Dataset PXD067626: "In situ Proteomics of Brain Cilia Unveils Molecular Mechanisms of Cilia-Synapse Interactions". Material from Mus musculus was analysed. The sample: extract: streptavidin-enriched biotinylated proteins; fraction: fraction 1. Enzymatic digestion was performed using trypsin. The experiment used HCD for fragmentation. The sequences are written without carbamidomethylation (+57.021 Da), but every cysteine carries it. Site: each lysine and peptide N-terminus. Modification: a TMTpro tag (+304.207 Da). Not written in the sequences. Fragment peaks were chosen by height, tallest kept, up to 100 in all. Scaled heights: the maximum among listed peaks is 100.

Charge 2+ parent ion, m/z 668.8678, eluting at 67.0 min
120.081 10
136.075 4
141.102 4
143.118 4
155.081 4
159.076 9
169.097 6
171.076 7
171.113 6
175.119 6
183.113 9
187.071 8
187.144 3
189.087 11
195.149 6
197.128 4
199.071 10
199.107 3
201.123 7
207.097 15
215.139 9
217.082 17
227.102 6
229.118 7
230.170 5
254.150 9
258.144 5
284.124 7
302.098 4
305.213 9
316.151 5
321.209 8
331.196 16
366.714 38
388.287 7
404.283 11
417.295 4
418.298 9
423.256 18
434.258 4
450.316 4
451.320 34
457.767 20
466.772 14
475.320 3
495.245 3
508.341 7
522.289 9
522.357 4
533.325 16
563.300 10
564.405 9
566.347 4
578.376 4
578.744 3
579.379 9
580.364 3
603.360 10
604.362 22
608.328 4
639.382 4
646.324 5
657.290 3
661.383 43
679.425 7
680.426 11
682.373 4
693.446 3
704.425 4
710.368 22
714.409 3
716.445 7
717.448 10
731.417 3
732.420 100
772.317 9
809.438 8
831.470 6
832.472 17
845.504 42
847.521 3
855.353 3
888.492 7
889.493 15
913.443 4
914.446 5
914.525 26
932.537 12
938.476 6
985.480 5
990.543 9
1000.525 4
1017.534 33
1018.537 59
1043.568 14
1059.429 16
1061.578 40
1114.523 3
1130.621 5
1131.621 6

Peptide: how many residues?
It has 10 residues.

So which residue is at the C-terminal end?
That is serine (S).

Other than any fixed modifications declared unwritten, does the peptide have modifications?
No.

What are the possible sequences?
VEQALSEVAS
ID confidence: 99%

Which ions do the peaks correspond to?
* 159.076 = y2-H2O
* 258.144 = y3-H2O
* 305.213 = cleaved tag
* 316.151 = internal SEV
* 404.283 = b1
* 533.325 = b2
* 661.383 = b3
* 704.425 = a4
* 714.409 = b4-H2O
* 732.420 = b4
* 845.504 = b5
* 914.525 = b6-H2O
* 932.537 = b6
* 1043.568 = b7-H2O
* 1061.578 = b7